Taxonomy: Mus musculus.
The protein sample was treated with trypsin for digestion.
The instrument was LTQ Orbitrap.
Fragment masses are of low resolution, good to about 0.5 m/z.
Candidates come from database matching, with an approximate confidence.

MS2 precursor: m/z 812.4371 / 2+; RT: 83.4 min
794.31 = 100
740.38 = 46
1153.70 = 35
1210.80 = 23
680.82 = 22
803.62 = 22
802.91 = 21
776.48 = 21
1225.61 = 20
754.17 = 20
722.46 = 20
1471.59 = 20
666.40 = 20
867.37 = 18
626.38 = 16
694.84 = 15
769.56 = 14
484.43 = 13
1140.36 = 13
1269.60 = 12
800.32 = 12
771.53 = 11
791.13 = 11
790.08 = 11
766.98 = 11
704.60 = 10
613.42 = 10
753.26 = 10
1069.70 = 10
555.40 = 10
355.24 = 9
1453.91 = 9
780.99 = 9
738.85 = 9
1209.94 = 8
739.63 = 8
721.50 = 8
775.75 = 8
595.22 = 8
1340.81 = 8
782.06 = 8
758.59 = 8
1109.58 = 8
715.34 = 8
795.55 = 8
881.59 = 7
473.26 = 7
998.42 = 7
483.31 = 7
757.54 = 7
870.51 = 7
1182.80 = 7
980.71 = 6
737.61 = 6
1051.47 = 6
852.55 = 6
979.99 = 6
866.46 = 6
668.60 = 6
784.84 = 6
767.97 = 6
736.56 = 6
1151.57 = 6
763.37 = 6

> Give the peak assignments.
m/z 355.24: y3
m/z 484.43: y4
m/z 555.40: y5 or y10++
m/z 626.38: y6 or b7-H2O
m/z 754.17: y7
m/z 757.54: b8
m/z 803.62: prec-H2O++
m/z 852.55: b9-H2O
m/z 867.37: y8
m/z 870.51: b9
m/z 998.42: b10
m/z 1051.47: b11-H2O
m/z 1069.70: b11
m/z 1109.58: y10
m/z 1140.36: b12
m/z 1210.80: y11
m/z 1269.60: b13
m/z 1340.81: b14
m/z 1453.91: y14 or b15-H2O
m/z 1471.59: b15

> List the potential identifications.
VAGSVTELIQAAEAMK[+6.0201]
Confidence in the match: firm

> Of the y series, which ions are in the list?
y3, y4, y7, y8, y10 and y11.

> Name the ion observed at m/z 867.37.
Identity of m/z 867.37: y8 - the last 8 residues (IQAAEAMK), charge 1+.